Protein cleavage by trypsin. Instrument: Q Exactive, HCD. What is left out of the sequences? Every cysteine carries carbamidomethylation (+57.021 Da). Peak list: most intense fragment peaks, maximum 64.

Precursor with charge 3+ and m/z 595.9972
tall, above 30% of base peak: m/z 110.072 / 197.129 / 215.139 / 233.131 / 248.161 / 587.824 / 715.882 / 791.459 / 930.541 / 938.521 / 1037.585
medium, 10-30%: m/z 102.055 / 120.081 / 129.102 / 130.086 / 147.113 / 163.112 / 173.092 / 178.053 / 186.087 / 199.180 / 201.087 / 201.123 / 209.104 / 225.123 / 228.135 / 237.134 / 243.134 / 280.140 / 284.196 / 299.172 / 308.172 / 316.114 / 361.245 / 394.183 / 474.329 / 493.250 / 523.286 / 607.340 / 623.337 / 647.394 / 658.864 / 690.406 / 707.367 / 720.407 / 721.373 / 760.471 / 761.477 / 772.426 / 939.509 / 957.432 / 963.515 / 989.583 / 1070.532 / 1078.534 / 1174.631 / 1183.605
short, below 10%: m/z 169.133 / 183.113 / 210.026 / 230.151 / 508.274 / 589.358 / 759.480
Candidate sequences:
1) ELINAAHVFTTDLLTK (prob. 0.99)
Elemental formula: C81H132N20O25 | Error: +1.4 ppm | Intensity explained: 61% | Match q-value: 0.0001 | Neutral mass: 1784.970 Da
Matched peaks: {"y1": 147.11, "y2": 248.16, "y3": 361.25, "y4": 474.33, "y5": 589.36, "y6": 690.41, "y7": 791.46, "y8": 938.52, "y9": 1037.59, "y10": 1174.63, "y10++": 587.82, "y11++": 623.34, "y12++": 658.86, "y13++": 715.88, "y14++": 772.43, "b2": 243.13, "y1-H2O": 129.10, "y1-NH3": 130.09, "y2-H2O": 230.15, "y13-NH3++": 707.37, "b2-H2O": 225.12, "b5-H2O": 523.29, "a1": 102.06, "a2": 215.14, "internal-NA": 186.09, "internal-AH": 209.10, "internal-IN": 228.14, "internal-HV": 237.13, "internal-AAH": 280.14, "internal-INA": 299.17, "internal-AHV": 308.17, "internal-NAAH": 394.18, "imm. H": 110.07, "imm. F": 120.08}